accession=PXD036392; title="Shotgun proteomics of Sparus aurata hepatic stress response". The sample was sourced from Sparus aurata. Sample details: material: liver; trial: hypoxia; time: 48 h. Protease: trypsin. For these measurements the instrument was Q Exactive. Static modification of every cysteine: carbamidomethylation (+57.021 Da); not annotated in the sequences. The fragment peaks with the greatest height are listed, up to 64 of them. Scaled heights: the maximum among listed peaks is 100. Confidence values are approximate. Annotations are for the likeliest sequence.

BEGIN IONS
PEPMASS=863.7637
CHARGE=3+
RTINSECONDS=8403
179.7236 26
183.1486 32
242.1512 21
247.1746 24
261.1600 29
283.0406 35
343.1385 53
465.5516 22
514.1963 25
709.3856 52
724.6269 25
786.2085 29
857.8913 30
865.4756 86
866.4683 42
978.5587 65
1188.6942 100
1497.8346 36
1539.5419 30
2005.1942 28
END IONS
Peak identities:
* 709.3856 = y6
* 865.4756 = y8
* 978.5587 = y9
* 1188.6942 = y11
* 1497.8346 = y14
* 343.1385 = b3-H2O
Peptide: SSWWGGVQM(ox)GPPDPILGVSEAFKK 0.50
Observed mass: 2588.269 Da